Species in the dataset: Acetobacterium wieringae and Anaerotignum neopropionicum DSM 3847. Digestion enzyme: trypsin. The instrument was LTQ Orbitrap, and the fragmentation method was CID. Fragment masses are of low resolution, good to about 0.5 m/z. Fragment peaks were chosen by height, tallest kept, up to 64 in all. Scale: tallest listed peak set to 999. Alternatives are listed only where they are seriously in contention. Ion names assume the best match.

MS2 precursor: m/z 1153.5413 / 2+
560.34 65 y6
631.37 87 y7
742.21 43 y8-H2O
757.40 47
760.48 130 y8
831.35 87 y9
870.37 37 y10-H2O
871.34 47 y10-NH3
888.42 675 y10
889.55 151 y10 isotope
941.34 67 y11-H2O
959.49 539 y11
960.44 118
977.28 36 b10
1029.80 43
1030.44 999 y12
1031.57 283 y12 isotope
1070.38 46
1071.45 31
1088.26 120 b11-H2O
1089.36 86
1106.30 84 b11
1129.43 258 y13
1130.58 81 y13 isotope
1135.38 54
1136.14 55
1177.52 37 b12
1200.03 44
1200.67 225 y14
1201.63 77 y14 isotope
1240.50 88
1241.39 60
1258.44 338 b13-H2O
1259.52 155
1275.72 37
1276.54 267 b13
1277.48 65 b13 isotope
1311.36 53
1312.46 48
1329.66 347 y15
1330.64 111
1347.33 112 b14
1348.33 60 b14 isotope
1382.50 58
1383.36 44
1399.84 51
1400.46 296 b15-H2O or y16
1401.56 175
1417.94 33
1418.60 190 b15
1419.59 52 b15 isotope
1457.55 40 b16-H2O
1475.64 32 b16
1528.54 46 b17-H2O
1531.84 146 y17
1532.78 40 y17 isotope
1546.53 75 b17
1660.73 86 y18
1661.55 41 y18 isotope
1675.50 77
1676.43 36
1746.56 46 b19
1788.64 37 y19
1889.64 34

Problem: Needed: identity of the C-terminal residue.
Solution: Residue: lysine (K).

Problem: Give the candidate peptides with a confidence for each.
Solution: SGTGNTQEMAEAVAAGAEAGGAEVK [0.99]

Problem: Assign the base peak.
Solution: The signal at m/z 1030.44 corresponds to y12, namely the last 12 residues (AAGAEAGGAEVK), charge 1+.

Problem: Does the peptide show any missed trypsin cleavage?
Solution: No.